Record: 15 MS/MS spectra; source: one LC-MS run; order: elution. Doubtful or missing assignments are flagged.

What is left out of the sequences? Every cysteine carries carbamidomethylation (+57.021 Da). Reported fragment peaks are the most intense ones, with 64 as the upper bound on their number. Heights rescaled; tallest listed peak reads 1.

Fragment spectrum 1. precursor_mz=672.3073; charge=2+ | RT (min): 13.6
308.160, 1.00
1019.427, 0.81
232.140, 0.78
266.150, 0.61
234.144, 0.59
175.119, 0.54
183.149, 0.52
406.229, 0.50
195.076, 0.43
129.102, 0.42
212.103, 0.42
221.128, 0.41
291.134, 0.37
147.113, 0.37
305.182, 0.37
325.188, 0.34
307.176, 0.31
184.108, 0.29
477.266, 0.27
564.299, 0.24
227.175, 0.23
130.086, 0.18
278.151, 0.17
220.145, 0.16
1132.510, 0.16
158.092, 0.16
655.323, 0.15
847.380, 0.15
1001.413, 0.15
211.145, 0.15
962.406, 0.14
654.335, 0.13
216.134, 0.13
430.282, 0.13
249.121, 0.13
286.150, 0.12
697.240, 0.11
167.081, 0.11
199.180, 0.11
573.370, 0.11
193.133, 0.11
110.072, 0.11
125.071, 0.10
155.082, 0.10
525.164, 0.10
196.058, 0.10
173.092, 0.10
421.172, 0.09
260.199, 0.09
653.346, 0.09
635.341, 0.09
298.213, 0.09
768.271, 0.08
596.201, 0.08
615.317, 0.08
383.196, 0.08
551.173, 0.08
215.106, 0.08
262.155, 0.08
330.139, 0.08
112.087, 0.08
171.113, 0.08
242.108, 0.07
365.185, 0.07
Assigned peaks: 147.113: y1, 234.144: y2, 305.182: y3, 406.229: y4, 477.266: y5, 564.299: y6, 635.341: y7, 847.380: y9, 962.406: y10, 1019.427: y11, 1132.510: y12, 212.103: b2, 325.188: b3, 129.102: y1-H2O, 130.086: y1-NH3, 216.134: y2-H2O, 1001.413: y11-H2O, 195.076: b2-NH3, 307.176: b3-H2O, 308.160: b3-NH3, 365.185: b4-NH3, 184.108: a2, 155.082: int AT-H2O, 171.113: int LG, 173.092: int AT, 183.149: int PL-CO, 211.145: int PL
Proposed peptides:
1. NPLGDD(-h2o)DASATASK, probability 0.45
2. NPLGDDD(-h2o)ASATASK, probability 0.40
Positional isomers that this scan does not fully resolve.

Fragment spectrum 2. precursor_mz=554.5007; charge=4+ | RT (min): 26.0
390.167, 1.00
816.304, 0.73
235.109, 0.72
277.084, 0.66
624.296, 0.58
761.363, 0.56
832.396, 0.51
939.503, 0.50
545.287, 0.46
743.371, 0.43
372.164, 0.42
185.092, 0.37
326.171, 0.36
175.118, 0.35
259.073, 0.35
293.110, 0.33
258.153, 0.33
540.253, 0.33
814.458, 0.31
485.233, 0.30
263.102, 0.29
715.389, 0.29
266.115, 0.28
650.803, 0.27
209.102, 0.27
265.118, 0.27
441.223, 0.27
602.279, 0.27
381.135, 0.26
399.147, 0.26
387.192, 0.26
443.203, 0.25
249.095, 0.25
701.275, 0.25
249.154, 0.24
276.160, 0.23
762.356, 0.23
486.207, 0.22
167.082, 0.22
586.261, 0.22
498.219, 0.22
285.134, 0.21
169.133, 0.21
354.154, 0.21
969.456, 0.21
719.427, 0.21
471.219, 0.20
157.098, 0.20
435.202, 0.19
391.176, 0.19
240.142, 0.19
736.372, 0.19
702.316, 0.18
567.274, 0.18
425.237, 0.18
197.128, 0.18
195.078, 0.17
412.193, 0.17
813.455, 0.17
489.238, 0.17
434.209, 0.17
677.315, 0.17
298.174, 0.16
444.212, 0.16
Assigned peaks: 276.160: y2, 567.274: y4, 624.296: y5, 761.363: y6, 832.396: y7, 969.456: y8, 485.233: y8 2+, 602.279: y10 2+, 650.803: y11 2+, 434.209: y11 3+, 277.084: b2, 390.167: b3, 489.238: b4, 586.261: b5, 701.275: b6, 816.304: b7, 387.192: y3-NH3, 259.073: b2-H2O, 326.171: b3-CH4SO, 372.164: b3-H2O, 425.237: b4-CH4SO, 471.219: b4-H2O, 249.095: a2, 157.098: int PS-CO, 167.082: int PS-H2O, 169.133: int VP-CO, 185.092: int PS, 197.128: int VP, 209.102: int HA, 235.109: int SF, 285.134: int FH, 443.203: int SFHA, 486.207: int HGYQ, 540.253: int PSFHA, 677.315: int PSFHAH
Proposed peptides:
1. M(ox)EIVD(-h2o)DDVPSFHAHGYQEK, probability 0.40
2. M(ox)EIVDD(-h2o)DVPSFHAHGYQEK, probability 0.30
3. M(ox)EIVDDD(-h2o)VPSFHAHGYQEK, probability 0.20
Positional isomers that this scan does not fully resolve.

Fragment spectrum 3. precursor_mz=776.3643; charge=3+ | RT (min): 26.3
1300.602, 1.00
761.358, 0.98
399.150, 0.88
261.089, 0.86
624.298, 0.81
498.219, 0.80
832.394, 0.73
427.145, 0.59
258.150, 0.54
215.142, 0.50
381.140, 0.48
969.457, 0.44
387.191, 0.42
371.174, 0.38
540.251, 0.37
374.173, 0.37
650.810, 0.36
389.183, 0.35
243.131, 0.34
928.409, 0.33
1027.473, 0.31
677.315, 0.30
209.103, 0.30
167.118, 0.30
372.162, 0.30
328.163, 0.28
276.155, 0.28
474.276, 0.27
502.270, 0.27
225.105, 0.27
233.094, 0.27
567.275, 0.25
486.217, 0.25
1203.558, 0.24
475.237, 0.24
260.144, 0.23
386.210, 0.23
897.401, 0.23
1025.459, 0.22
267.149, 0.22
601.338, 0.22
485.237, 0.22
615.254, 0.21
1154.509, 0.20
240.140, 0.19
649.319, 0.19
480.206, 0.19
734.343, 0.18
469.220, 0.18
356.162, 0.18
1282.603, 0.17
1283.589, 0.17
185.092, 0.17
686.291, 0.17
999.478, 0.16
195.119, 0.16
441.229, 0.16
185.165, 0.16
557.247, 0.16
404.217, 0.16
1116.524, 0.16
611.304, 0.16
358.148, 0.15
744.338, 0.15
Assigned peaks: 276.155: y2, 404.217: y3, 567.275: y4, 624.298: y5, 761.358: y6, 832.394: y7, 969.457: y8, 485.237: y8 2+, 1116.524: y9, 1203.558: y10, 1300.602: y11, 650.810: y11 2+, 260.144: b2, 389.183: b3, 502.270: b4, 601.338: b5, 928.409: b8, 1027.473: b9, 258.150: y2-H2O, 386.210: y3-H2O, 387.191: y3-NH3, 744.338: y6-NH3, 1282.603: y11-H2O, 1283.589: y11-NH3, 1025.459: y18-H2O 2+, 371.174: b3-H2O, 372.162: b3-NH3, 474.276: a4, 999.478: a9, 185.092: int PS, 209.103: int HA, 233.094: int ME-CO, 261.089: int ME, 356.162: int MEI-H2O, 374.173: int MEI, 427.145: int VD(-h2o)DD, 469.220: int PSFH, 677.315: int PSFHAH
Proposed peptides:
1. KMEIVD(-h2o)DDVPSFHAHGYQEK, probability 0.30
2. KMEIVDD(-h2o)DVPSFHAHGYQEK, probability 0.30
3. KMEIVDDD(-h2o)VPSFHAHGYQEK, probability 0.30
Positional isomers that this scan does not fully resolve.

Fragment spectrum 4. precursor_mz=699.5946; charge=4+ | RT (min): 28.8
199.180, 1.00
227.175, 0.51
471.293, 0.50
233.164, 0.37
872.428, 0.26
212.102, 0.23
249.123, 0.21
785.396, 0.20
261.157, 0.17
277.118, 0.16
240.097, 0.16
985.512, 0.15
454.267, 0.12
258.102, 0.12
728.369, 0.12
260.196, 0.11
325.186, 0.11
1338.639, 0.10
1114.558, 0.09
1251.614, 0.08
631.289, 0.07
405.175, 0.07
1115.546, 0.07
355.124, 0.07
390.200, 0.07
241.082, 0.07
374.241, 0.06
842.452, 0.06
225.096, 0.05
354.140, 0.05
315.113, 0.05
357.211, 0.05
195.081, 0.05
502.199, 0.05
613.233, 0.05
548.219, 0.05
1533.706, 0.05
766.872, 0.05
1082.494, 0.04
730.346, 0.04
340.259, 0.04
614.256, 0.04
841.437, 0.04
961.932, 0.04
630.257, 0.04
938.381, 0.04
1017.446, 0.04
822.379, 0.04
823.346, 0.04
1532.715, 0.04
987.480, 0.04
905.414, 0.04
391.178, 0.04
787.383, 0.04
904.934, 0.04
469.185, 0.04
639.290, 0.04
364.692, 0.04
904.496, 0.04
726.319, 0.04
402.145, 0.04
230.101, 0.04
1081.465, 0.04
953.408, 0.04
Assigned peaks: 260.196: y2, 374.241: y3, 471.293: y4, 728.369: y6, 364.692: y6 2+, 785.396: y7, 872.428: y8, 985.512: y9, 1114.558: y10, 1251.614: y11, 1338.639: y12, 1532.715: y14, 766.872: y14 2+, 227.175: b2, 340.259: b3, 357.211: y3-NH3, 454.267: y4-NH3, 822.379: y15-NH3 2+, 1017.446: y18-NH3 2+, 199.180: a2, 212.102: int PN, 225.096: int HS, 233.164: int IF-CO, 249.123: int FE-CO, 261.157: int IF, 277.118: int FE, 315.113: int GPC, 325.186: int PNL, 354.140: int SHE, 390.200: int IFE, 402.145: int SGPC, 405.175: int FEQ, 469.185: int PCPN, 1533.706: y14 M+1
Proposed peptides:
1. IIIFEQENFQGHSHELSGPCPNLK isolated at M+1, probability 0.30
2. IIIFEQENFQ(deam)GHSHELSGPCPNLK, probability 0.30
3. IIIFEQEN(deam)FQGHSHELSGPCPNLK, probability 0.25
4. IIIFEQ(deam)ENFQGHSHELSGPCPNLK, probability 0.05

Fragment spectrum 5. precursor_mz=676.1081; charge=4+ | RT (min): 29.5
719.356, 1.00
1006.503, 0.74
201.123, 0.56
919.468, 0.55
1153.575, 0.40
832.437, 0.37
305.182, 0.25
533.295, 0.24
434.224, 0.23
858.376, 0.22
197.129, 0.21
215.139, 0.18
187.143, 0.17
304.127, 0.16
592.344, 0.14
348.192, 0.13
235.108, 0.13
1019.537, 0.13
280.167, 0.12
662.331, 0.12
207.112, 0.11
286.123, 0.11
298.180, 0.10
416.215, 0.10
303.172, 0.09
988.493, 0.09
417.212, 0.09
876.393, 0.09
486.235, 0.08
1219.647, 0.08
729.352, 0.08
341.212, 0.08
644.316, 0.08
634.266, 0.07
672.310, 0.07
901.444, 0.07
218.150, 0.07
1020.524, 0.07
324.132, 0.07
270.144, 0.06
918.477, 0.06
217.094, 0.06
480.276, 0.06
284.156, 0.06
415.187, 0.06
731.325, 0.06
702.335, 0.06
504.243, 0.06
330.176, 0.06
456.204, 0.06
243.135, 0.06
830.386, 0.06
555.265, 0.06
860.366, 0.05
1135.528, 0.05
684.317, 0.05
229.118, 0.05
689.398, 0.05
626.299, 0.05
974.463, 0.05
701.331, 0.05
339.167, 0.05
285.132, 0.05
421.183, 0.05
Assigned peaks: 918.477: y8, 1019.537: y9, 1219.647: y11, 243.135: b2, 876.393: b7, 672.310: b5-H2O, 858.376: b7-H2O, 215.139: a2
Proposed peptides:
1. EIYFHGEPIPVTVTVTN(deam)NTDKVVK, probability 0.25
2. EIYFHGEPIPVTVTVTNN(deam)TDKVVK, probability 0.25
Positional isomers that this scan does not fully resolve.

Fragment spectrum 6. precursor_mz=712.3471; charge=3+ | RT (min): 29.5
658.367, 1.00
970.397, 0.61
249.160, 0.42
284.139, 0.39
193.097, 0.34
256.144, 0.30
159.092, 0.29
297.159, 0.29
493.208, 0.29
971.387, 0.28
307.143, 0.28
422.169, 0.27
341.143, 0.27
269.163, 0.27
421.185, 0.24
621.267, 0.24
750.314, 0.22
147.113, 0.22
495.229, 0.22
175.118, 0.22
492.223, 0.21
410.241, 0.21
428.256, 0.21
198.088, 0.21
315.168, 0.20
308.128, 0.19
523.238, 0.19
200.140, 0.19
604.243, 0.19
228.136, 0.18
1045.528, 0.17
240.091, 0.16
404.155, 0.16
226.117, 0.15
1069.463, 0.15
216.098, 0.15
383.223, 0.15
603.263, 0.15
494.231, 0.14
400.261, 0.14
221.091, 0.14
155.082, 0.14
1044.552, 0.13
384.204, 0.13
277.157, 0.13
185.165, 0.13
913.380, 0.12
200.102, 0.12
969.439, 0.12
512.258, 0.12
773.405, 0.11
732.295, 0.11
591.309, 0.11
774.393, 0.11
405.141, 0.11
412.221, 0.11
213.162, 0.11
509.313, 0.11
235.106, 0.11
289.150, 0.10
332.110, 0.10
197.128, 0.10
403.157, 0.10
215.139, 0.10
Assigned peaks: 147.113: y1, 307.143: y2, 422.169: y3, 493.208: y4, 621.267: y5, 750.314: y6, 913.380: y7, 970.397: y8, 1069.463: y9, 216.098: b3, 315.168: b4, 428.256: b5, 405.141: y3-NH3, 604.243: y5-NH3, 732.295: y6-H2O, 198.088: b3-H2O, 297.159: b4-H2O, 410.241: b5-H2O, 509.313: b6-H2O, 226.117: int AGP, 159.092: imm(W)
Proposed peptides:
1. AGSVLVQAGPWVGYEQAN(deam)CK, probability 0.90
2. AGSVLVQAGPWVGYEQ(deam)ANCK, probability 0.10
Positional isomers that this scan does not fully resolve.

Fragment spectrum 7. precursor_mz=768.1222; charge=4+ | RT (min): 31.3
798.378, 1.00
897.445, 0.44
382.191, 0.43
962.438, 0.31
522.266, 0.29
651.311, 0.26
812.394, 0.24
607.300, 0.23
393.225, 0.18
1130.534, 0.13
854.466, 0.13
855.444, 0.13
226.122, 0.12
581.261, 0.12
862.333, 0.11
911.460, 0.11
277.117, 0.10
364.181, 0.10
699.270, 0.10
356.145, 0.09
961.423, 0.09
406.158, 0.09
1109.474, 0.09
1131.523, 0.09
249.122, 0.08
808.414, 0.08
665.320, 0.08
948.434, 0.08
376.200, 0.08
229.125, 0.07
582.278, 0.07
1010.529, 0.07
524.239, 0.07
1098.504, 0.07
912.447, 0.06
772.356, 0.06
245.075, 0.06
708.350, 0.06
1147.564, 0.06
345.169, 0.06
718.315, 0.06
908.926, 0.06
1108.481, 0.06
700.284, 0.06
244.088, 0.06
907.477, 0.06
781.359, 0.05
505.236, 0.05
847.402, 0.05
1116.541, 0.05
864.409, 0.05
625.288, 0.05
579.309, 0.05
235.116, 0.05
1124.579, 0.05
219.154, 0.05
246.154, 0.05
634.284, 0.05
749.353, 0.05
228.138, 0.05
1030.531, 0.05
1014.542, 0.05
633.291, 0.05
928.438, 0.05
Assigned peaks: 246.154: y2, 393.225: y3, 522.266: y4, 651.311: y5, 798.378: y6, 897.445: y7, 1010.529: y8, 1124.579: y9, 864.409: y22 3+, 382.191: b3, 607.300: b5, 847.402: b7, 962.438: b8, 1130.534: b10, 908.926: b16 2+, 229.125: y2-NH3, 376.200: y3-NH3, 505.236: y4-NH3, 633.291: y5-H2O, 634.284: y5-NH3, 781.359: y6-NH3, 364.181: b3-H2O, 579.309: a5, 245.075: int DE, 249.122: int FE-CO, 277.117: int FE, 356.145: int PE(me)D, 406.158: int FEE
Proposed peptides:
1. LMHPQPE(me)DPAKESVQDENLVFEEFAR, probability 0.85

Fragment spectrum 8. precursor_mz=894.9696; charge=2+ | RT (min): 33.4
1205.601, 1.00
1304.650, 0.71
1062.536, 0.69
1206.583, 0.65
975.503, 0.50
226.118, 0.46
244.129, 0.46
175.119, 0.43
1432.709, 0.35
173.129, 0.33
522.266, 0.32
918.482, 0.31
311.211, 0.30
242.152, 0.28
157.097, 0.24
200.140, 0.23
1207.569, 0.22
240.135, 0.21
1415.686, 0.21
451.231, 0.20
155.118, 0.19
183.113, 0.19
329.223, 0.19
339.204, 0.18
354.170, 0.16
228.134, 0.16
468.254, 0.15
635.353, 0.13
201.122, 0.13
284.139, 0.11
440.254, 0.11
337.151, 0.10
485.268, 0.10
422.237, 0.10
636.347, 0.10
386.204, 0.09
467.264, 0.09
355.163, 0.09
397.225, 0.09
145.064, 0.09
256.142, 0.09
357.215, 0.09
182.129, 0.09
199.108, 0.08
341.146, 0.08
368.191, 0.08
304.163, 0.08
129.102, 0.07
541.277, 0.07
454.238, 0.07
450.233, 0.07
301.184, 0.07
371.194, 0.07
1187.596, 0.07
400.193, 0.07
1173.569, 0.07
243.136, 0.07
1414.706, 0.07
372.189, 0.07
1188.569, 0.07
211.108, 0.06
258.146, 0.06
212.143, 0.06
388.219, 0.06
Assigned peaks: 175.119: y1, 304.163: y2, 451.231: y3, 522.266: y4, 635.353: y5, 918.482: y7, 975.503: y8, 1062.536: y9, 1205.601: y10, 1304.650: y11, 1432.709: y12, 157.097: b2, 244.129: b3, 357.215: b4, 485.268: b5, 1187.596: y10-H2O, 1188.569: y10-NH3, 1414.706: y12-H2O, 1415.686: y12-NH3, 226.118: b3-H2O, 339.204: b4-H2O, 467.264: b5-H2O, 129.102: a2, 173.129: int SI-CO, 183.113: int SI-H2O, 200.140: int QV-CO, 201.122: int SI, 228.134: int QV, 240.135: int GSI-H2O, 242.152: int IQ, 243.136: int VE(me), 258.146: int GSI, 284.139: int PW, 371.194: int QVE(me), 386.204: int GSIQ, 397.225: int PWL
Proposed peptides:
1. VGSIQVE(me)SGPWLAFER, probability 0.90

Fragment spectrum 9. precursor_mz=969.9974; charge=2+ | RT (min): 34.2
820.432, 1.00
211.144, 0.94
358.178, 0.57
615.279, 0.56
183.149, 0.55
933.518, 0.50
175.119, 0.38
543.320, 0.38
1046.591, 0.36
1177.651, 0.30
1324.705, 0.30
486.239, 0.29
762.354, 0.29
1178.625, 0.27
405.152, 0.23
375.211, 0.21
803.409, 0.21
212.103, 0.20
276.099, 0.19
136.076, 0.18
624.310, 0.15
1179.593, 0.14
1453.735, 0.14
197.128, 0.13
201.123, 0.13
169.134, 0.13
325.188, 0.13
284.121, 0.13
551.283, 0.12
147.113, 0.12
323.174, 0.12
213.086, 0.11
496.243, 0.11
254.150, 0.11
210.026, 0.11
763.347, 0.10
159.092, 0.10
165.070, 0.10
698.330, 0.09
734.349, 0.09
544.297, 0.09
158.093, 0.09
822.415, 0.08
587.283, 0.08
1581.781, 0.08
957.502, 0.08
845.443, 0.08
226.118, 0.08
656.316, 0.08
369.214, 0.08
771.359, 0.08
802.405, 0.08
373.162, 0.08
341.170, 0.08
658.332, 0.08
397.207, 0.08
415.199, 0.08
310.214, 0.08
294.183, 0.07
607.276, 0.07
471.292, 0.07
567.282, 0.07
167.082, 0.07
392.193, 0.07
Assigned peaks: 175.119: y1, 496.243: y4, 567.282: y5, 624.310: y6, 820.432: y8, 933.518: y9, 1046.591: y10, 1177.651: y11, 1324.705: y12, 1453.735: y13, 1581.781: y14, 211.144: b2, 358.178: b3, 486.239: b4, 615.279: b5, 762.354: b6, 158.093: y1-NH3, 392.193: y3-NH3, 607.276: y6-NH3, 802.405: y8-H2O, 803.409: y8-NH3, 551.283: b5-CH4SO, 183.149: a2, 587.283: a5, 734.349: a6, 169.134: int PV-CO, 197.128: int PV, 254.150: int PVG, 276.099: int M(ox)Q, 310.214: int LPV, 325.188: int PVGA
Proposed peptides:
1. (+26)-LAM(ox)QEFMILPVGASSFR, probability 0.90

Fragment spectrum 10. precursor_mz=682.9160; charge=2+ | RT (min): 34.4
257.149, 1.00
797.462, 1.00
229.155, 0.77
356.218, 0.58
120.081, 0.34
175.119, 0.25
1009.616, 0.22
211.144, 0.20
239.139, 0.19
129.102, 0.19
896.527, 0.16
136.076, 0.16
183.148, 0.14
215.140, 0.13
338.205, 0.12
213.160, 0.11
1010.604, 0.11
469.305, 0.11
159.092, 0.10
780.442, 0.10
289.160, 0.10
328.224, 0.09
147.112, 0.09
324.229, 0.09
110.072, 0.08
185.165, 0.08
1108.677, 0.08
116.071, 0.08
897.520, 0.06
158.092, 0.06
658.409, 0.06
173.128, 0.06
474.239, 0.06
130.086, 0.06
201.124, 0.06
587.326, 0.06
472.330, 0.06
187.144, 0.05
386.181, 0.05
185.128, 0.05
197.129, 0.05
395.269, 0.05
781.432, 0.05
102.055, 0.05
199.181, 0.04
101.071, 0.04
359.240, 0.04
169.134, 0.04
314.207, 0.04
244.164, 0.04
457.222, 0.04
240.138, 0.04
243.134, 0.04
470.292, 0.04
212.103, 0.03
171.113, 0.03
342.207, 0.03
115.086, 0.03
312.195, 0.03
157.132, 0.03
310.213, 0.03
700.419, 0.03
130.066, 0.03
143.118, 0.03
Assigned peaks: 175.119: y1, 289.160: y2, 474.239: y4, 587.326: y5, 700.419: y6, 797.462: y7, 896.527: y8, 1009.616: y9, 1108.677: y10, 257.149: b2, 356.218: b3, 469.305: b4, 158.092: y1-NH3, 386.181: y3-NH3, 457.222: y4-NH3, 780.442: y7-NH3, 239.139: b2-H2O, 338.205: b3-H2O, 116.071: a1, 229.155: a2, 328.224: a3, 157.132: int LA-CO, 169.134: int VP-CO, 183.148: int PL-CO, 185.128: int LA, 185.165: int LV-CO, 197.129: int VP, 211.144: int PL, 213.160: int LV, 310.213: int LVP, 324.229: int PLL
Proposed peptides:
1. (ac)-TLVLVPLLANNR, probability 0.80

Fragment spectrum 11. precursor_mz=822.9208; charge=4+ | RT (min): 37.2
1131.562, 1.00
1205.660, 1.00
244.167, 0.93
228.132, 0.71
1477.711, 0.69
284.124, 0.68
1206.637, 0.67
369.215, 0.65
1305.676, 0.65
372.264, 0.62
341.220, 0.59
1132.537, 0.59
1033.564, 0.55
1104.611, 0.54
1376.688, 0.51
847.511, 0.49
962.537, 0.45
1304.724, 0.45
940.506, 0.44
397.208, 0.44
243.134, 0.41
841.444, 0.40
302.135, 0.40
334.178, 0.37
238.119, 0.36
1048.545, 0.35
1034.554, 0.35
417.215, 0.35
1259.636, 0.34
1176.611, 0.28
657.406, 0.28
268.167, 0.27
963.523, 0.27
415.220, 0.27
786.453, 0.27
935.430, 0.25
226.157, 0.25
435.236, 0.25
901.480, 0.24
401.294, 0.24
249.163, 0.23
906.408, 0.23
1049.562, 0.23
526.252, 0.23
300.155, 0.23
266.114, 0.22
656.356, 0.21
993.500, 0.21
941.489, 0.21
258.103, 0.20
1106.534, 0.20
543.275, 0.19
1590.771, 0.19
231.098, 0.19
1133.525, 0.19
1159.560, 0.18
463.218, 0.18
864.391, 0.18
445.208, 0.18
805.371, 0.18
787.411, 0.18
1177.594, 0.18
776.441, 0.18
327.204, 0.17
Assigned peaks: 864.391: y7, 935.430: y8, 1131.562: y10, 1259.636: y11, 415.220: b4, 543.275: b5, 656.356: b6, 841.444: b8, 940.506: b9, 268.167: b3-H2O, 397.208: b4-H2O, 526.252: b5-NH3, 1376.688: b25-H2O 2+
Proposed peptides:
1. VSVEQIANVVLYSSDYYVKPVASEETQE(me)K, probability 0.15
2. VSVEQIANVVLYSSDYYVKPVASE(me)ETQEK, probability 0.15
3. VSVEQIANVVLYSSDYYVKPVASEE(me)TQEK, probability 0.15
Positional isomers that this scan does not fully resolve.

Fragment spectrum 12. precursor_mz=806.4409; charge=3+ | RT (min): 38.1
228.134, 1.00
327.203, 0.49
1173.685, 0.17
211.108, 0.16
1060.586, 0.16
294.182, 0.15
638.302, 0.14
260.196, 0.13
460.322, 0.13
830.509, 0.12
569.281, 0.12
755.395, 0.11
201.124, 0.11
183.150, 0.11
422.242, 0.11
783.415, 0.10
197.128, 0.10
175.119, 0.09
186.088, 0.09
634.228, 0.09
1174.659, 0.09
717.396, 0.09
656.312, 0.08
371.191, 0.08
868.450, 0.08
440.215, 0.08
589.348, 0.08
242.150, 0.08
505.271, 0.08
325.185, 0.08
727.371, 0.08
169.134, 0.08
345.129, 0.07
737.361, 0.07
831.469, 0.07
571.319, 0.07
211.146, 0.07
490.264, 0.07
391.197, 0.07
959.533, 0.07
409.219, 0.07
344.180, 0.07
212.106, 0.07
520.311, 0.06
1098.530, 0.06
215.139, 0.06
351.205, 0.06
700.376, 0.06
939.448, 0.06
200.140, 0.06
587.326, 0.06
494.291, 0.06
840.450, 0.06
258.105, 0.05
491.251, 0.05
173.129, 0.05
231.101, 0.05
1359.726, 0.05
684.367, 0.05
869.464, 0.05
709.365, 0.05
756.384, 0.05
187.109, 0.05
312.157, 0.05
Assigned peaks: 260.196: y2, 589.348: y5, 830.509: y7, 959.533: y8, 1060.586: y9, 1173.685: y10, 228.134: b2, 327.203: b3, 490.264: b4, 587.326: b5, 684.367: b6, 840.450: b8, 700.376: y6-NH3, 211.108: b2-NH3, 200.140: a2, 169.134: int PV-CO, 173.129: int SL-CO, 197.128: int PV, 201.124: int SL, 215.139: int LT, 242.150: int LQ, 258.105: int QE, 294.182: int PPV, 325.185: int PVGA, 344.180: int LTQ(deam), 351.205: int PPVG, 371.191: int Q(deam)LQ, 391.197: int QVY, 422.242: int PPVGA
Proposed peptides:
1. VQVYPPVGAM(ox)SVLTQ(deam)LQESLLK, probability 0.80
2. VQVYPPVGAM(ox)SVLTQLQ(deam)ESLLK, probability 0.20
Positional isomers that this scan does not fully resolve.

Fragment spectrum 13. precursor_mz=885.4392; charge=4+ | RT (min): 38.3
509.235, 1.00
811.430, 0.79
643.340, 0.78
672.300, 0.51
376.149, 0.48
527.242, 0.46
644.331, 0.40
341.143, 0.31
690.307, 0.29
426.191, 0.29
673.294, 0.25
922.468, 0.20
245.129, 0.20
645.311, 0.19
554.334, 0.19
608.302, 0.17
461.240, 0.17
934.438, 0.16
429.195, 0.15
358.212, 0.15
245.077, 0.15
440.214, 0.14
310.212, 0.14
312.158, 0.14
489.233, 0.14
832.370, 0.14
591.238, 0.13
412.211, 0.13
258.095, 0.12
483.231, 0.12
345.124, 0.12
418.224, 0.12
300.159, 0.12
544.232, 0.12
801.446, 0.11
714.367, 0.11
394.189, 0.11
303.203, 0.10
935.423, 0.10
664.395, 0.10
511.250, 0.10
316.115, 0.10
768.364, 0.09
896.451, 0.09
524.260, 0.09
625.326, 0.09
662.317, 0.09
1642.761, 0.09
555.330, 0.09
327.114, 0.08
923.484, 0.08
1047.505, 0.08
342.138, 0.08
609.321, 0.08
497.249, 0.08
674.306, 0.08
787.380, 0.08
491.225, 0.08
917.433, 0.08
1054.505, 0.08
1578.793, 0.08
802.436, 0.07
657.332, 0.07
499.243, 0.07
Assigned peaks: 303.203: y3, 418.224: y4, 643.340: y6, 714.367: y7, 811.430: y8, 1642.761: y15, 312.158: b3, 426.191: b4, 527.242: b5, 690.307: b6, 934.438: b8, 1047.505: b9, 625.326: y6-H2O, 922.468: y9-NH3, 461.240: y9-H2O 2+, 1578.793: y15-CH4SO, 509.235: b5-H2O, 672.300: b6-H2O, 673.294: b6-NH3, 245.129: int PF, 341.143: int PQD, 358.212: int PFL, 376.149: int PDY, 440.214: int PQDV, 489.233: int PDYL, 608.302: int PAPQDV
Proposed peptides:
1. (+26)-LGDNTYPFLLTFPDYLPCSVM(ox)LQPAPQDVGK, probability 0.40

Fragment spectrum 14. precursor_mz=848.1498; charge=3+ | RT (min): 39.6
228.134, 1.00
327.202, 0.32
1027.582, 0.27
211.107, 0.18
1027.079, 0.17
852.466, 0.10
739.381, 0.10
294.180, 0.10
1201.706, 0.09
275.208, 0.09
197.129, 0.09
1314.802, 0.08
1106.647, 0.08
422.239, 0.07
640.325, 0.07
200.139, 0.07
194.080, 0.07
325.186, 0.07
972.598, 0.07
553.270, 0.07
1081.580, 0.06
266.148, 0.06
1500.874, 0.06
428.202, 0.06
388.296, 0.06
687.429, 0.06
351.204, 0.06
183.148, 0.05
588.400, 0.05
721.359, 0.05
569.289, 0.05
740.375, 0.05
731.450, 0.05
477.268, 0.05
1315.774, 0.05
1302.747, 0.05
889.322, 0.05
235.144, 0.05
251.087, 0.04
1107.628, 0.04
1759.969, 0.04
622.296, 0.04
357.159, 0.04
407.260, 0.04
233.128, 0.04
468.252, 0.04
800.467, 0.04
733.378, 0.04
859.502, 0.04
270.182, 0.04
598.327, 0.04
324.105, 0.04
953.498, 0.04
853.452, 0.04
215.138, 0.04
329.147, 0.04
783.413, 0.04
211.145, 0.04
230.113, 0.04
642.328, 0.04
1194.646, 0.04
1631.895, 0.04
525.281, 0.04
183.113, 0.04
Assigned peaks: 275.208: y2, 388.296: y3, 588.400: y5, 731.450: y6, 859.502: y7, 972.598: y8, 1201.706: y10, 1314.802: y11, 1500.874: y13, 1759.969: y16, 1027.079: y19 2+, 228.134: b2, 327.202: b3, 211.107: b2-NH3, 200.139: a2, 215.138: int LT, 230.113: int TQ, 294.180: int PPV, 325.186: int PVGA, 422.239: int PPVGA, 1027.582: y19 2+ M+1
Proposed peptides:
1. VQVYPPVGAMSVLTQLQE(me)SLLKK, probability 0.90

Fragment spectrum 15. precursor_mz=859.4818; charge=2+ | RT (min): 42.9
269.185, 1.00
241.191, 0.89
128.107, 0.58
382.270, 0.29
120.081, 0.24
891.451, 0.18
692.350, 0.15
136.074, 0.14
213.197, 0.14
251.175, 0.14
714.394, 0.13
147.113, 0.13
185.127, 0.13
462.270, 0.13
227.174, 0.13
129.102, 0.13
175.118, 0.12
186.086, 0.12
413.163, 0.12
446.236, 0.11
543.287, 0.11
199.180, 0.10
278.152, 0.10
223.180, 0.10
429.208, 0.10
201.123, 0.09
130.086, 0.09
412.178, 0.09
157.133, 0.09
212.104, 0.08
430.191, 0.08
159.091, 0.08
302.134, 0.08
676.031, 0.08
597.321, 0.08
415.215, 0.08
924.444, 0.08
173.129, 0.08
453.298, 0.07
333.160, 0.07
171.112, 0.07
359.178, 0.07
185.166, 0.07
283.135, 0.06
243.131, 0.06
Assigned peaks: 147.113: y1, 278.152: y2, 462.270: y4, 891.451: y8, 446.236: y8 2+, 269.185: b2, 382.270: b3, 453.298: b4, 129.102: y1-H2O, 130.086: y1-NH3, 251.175: b2-H2O, 128.107: a1, 241.191: a2, 157.133: int LA-CO, 185.127: int LA, 186.086: int AN, 199.180: int LL-CO, 227.174: int LL, 302.134: int TEA, 415.215: int TEAL, 430.191: int AQTE, 120.081: imm(F)
Proposed peptides:
1. (ac)-ILLANFLAQTEALMK, probability 0.85

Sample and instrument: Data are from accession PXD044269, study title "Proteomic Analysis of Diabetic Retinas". The biological material was derived from Mus musculus. The study asks how diabetes changes the retinal proteome and O-glycoproteome in mice. Retinas from streptozotocin-induced diabetic and vehicle-treated control mice were taken 12 weeks after injection and analysed by global GeLC-MS/MS proteomics, with a separate O-glycan enriched workflow. The sample: strain: C57BL/6J; material: retina; extract: global proteome (no glycan enrichment). Proteolysis was carried out with trypsin. The measurements used LTQ Orbitrap Velos as the mass spectrometer and HCD for fragmentation.